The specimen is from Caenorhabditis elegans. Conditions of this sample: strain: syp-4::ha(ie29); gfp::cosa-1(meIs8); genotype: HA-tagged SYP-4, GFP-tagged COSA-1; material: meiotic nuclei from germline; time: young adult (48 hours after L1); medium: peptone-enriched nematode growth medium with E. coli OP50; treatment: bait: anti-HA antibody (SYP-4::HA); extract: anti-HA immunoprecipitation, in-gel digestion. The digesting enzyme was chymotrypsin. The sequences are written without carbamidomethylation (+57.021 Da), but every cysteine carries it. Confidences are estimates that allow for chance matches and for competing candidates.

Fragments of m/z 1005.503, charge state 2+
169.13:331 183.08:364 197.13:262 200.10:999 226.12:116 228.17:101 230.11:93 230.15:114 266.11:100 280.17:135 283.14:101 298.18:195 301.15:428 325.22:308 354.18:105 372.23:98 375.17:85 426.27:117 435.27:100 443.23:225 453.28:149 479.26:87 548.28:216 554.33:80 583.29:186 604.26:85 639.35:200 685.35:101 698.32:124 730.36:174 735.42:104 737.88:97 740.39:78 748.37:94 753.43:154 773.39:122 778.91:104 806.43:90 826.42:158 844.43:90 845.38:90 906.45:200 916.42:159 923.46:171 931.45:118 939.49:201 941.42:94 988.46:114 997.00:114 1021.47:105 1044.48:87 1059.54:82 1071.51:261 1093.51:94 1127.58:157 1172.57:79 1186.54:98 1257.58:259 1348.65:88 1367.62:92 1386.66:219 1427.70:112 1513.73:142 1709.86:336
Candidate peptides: {"AQTPVKQADGSTKDKMSAF": 0.99}
Modifications: none
Monoisotopic mass: 2008.9888 Da
Bond coverage: 9 of 18
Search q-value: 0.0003
From protein: Very long-chain specific acyl-CoA dehydrogenase, mitochondrial (acdh-12, Q19057)
Residues: 232-250
Species: Caenorhabditis elegans
Neutral mass: 2008.991 Da
Order not fixed by the main ion series: A1-Q2, P4-V5, K6-Q7, G10-T12, K15-F19
Annotation:
169.13 331 int PV-CO
183.08 364 b2-NH3+
197.13 262 int PV
200.10 999 b2+
226.12 116 ?
228.17 101 int VK
230.11 93 int QT
230.15 114 int TK
266.11 100 ?
280.17 135 int TPV-H2O
283.14 101 b3-H2O+
298.18 195 int TPV
301.15 428 b3+
325.22 308 int PVK
354.18 105 ?
372.23 98 int KDK
375.17 85 int DKM
426.27 117 int TPVK
435.27 100 ?
443.23 225 int KQAD
453.28 149 int PVKQ
479.26 87 b5-H2O+
548.28 216 ?
554.33 80 ?
583.29 186 y5+
604.26 85 ?
639.35 200 int PVKQAD
685.35 101 ?
698.32 124 y6+
730.36 174 ?
735.42 104 b7-H2O+
737.88 97 ?
740.39 78 ?
748.37 94 y14-H2O++
753.43 154 b7+
773.39 122 ?
778.91 104 ?
806.43 90 ?
826.42 158 y7+
844.43 90 ?
845.38 90 ?
906.45 200 ?
916.42 159 ?
923.46 171 ?
931.45 118 ?
939.49 201 b9+
941.42 94 ?
988.46 114 ?
997.00 114 precursor-NH3++
1021.47 105 ?
1044.48 87 ?
1059.54 82 ?
1071.51 261 y10+
1093.51 94 ?
1127.58 157 ?
1172.57 79 ?
1186.54 98 y11+
1257.58 259 y12+
1348.65 88 ?
1367.62 92 y13-H2O+
1386.66 219 ?
1427.70 112 b14+
1513.73 142 y14+
1709.86 336 y16+